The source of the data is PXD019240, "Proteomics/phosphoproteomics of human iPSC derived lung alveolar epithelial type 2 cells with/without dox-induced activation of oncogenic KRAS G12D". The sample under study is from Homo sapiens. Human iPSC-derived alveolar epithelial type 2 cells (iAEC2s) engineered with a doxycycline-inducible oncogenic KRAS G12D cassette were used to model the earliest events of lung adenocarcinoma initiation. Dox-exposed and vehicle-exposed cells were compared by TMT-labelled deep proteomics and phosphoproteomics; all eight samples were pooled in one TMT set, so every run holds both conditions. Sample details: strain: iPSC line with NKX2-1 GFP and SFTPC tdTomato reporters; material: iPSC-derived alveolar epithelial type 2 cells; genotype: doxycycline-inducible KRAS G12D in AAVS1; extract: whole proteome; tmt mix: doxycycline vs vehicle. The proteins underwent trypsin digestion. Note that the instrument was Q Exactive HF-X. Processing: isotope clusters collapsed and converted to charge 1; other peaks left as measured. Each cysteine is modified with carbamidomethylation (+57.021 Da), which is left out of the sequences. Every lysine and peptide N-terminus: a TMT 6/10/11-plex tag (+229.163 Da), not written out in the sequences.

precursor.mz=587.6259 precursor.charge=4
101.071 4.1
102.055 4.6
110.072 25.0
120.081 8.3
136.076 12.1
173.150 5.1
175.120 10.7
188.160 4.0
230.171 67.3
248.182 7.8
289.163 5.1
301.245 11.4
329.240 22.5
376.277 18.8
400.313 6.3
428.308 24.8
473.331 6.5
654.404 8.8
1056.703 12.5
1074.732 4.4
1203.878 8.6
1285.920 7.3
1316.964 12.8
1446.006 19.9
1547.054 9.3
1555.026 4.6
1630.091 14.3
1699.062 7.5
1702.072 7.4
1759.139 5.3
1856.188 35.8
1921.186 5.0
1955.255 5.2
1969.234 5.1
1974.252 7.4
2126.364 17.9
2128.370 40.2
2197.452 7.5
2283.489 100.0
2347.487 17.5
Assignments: 376.277 (y1 +K), 1203.878 (y4 +LKK), 1316.964 (y5 +I), 1446.006 (y6 +E), 1547.054 (y7 +T), 329.240 (b1 +V), 428.308 (b2 +V), 654.404 (b4 +PE), 1630.091 (y8-CH4SO), 1759.139 (y9-CH4SO), 1856.188 (y10-CH4SO), 1955.255 (y11-CH4SO), 301.245 (a1), 400.313 (a2), 2347.487 (parent), 102.055 (immonium E), 230.171 (whole tag)
Assignment: VVPEM(+15.99)TEILKKK (almost certain, 99%)
Mods: oxidation on M5; Chemical formula: C96[13C]16H195N19[15N]4O27S; Error: +0.6 ppm; Intensity explained: 48%; Species: Homo sapiens; Observed mass: 2346.474 Da